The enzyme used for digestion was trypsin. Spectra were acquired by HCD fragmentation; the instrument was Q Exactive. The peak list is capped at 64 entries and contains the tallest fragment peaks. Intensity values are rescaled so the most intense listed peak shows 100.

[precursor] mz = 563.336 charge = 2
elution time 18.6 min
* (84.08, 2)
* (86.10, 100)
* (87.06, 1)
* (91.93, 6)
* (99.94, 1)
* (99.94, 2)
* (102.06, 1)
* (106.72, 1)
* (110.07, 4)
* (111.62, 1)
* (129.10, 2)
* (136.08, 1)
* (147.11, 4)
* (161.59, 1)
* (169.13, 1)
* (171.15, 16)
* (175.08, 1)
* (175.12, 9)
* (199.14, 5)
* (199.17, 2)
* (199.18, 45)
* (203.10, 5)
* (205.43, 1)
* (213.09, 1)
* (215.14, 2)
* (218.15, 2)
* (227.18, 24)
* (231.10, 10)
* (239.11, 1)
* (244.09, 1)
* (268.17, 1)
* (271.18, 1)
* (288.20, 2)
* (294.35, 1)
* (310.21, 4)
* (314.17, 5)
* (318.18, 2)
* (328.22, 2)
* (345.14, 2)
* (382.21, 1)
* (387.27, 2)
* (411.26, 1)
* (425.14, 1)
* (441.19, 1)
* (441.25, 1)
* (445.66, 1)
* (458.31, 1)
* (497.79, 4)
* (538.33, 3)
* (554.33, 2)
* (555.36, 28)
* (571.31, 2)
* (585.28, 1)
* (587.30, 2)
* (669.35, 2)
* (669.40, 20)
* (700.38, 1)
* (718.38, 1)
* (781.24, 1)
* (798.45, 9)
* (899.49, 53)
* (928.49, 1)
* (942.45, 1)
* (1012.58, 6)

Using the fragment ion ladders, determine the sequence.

The neutral mass is 1124.657 Da for the 2+ precursor at m/z 563.336.

Beginning at water plus a proton (19.018), read the y ions from the C-terminus:
y1 175.12: +156.10 = R
y2 288.20: +113.08 = L/I
y3 387.27: +99.07 = V
y4 458.31: +71.04 = A
y5 555.36: +97.05 = P
y6 669.40: +114.04 = N
y7 798.45: +129.05 = E
y8 899.49: +101.04 = T
y9 1012.58: +113.09 = L/I
Gap from the last y ion to MH+: 113.08 = L/I

b ions: N-terminus first, starting mass one proton (1.007):
b2 227.18: +226.17 = maybe L/I + L/I
b3 328.22: +101.04 = T
b5 571.31: +243.09 = a mass that would fit D + Q, or E + N, or G + W

The matching sequence is ILTENPAVIR, which has a calculated mass of 1124.655 Da. Telling L from I takes more than these masses.

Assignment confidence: near certain, 99%
Assignments:
mz,ion
86.10,imm. L/I
87.06,imm. N
102.06,imm. E
175.12,y1
199.18,a2
203.10,internal TE-CO
213.09,internal TE-H2O
215.14,internal LT
227.18,b2
231.10,internal TE
244.09,internal EN
268.17,internal PAV
271.18,y2-NH3
288.20,y2
310.21,b3-H2O
328.22,b3
345.14,internal TEN
382.21,internal NPAV
387.27,y3
441.25,y8-H2O++
458.31,y4
497.79,y9-H2O++
538.33,y5-NH3
554.33,precursor-H2O++
555.36,y5
571.31,b5
669.40,y6
798.45,y7
899.49,y8
1012.58,y9
Probable co-eluting peptide: VVDLITHMAK, 2+, precursor 563.82. Ions: y1 147.11, b2 199.14, y2 218.15, b3 314.17, y5 587.30, y6 700.38, y8 928.49